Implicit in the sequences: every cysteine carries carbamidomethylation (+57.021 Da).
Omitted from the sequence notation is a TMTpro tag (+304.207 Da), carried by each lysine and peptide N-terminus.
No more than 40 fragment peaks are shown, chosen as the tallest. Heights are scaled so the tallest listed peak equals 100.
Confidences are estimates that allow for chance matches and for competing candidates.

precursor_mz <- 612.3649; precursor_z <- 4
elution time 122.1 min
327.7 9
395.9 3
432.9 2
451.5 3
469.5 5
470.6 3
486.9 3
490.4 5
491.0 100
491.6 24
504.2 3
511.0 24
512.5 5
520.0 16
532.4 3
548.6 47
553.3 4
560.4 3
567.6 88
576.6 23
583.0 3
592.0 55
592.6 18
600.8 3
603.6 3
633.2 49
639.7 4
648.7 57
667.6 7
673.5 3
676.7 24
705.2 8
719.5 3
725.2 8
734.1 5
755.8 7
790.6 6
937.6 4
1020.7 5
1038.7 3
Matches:
- EVGEAFTILSDPKK | secure
Calculated mass: 2445.4301 Da
Mass error: +0.2 ppm
Share of listed intensity explained: 81%
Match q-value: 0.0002
Source protein: DnaJ homolog subfamily C member 7 (DNAJC7, Q99615)
Protein's organism: Homo sapiens
Precursor neutral mass: 2445.430 Da
Assigned peaks: 451.5 is y1 | 491.0 is y3++ | 511.0 is b7-H2O++ | 520.0 is b7++ | 548.6 is y4++ | 567.6 is b8-H2O++ | 576.6 is b8++ | 592.0 is y5++ | 633.2 is b9++ | 648.7 is y6++ | 676.7 is b10++ | 705.2 is y7++ | 719.5 is b4 | 725.2 is b11-H2O++ | 734.1 is b11++ | 790.6 is b5 | 937.6 is b6 | 1038.7 is b7

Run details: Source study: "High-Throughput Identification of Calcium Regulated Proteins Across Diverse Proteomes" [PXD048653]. Source organism: Homo sapiens. Sample conditions: strain: HEK293T; material: cell lysate, soluble fraction after heating; treatment: thermal gradient 42-62 °C (PISA). The proteins underwent trypsin digestion. Fragmentation was carried out by CID, with Orbitrap Eclipse as the instrument. Low-resolution MS/MS; allow 0.5 m/z on fragment masses.